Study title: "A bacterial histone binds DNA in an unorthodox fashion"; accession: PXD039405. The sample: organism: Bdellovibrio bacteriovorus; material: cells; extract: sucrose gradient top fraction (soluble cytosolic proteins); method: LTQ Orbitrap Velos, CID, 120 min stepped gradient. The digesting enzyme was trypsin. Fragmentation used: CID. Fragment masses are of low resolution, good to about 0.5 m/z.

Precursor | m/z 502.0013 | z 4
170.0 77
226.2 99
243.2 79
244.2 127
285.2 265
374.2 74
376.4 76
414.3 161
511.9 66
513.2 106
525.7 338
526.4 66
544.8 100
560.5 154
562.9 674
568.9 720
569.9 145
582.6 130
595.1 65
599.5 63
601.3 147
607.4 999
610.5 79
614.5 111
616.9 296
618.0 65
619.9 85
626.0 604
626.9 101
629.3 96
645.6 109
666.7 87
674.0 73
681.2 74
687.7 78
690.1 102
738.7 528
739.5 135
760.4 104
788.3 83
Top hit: WDEVPQIDRDHEGALPK
Probability: 99%
Monoisotopic mass: 2003.9701 Da
Bonds covered: 11 of 16
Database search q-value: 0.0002
Species: Bdellovibrio bacteriovorus
Observed mass: 2003.976 Da
Order not fixed by the main ion series: I7-D8, R9-D10, G13-L15, P16-K17
Peak identities:
607.4	y16(3+)
568.9	y15(3+)
626.0	y11(2+)
738.7	y13(2+)
525.7	y14(3+)
616.9	y11-H2O(2+)
560.5	y10-H2O(2+)
244.2	y2
614.5	y6
690.1	y12(2+)
226.2	y2-H2O
788.3	y14(2+)
243.2	y5(2+)
376.4	y7(2+)
511.9	y9(2+)